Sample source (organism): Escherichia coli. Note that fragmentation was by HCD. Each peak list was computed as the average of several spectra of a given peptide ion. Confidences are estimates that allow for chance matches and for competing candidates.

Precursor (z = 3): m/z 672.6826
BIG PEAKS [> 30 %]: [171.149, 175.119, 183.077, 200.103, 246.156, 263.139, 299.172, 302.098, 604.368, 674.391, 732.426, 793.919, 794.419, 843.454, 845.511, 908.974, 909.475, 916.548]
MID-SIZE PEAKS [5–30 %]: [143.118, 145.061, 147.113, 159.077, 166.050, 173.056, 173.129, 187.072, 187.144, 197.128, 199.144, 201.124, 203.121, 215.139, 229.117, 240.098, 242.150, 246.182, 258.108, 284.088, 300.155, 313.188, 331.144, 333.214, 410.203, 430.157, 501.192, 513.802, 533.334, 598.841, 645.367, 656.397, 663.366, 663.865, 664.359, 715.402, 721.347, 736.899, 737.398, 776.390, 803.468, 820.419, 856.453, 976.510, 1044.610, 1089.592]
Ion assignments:
m/z 175.119: y1
m/z 183.077: b2-NH3
m/z 200.103: b2
m/z 246.156: y2
m/z 331.144: b3
m/z 598.841: y11^2+
m/z 663.366: y12^2+
m/z 663.865: y12^2+ iso1
m/z 664.359: y12^2+ iso2
m/z 736.899: y13^2+
m/z 737.398: y13^2+ iso1
m/z 793.919: y14^2+
m/z 794.419: y14^2+ iso1
m/z 843.454: y15^2+
m/z 856.453: y8
m/z 908.974: y16^2+
m/z 909.475: y16^2+ iso1
Shortlist:
  AQMVNFEALRPLAAEEAR (99%)
Molecular formula: C87H142N26O27S; Share of listed intensity explained: 40%; Bonds covered: 9 of 17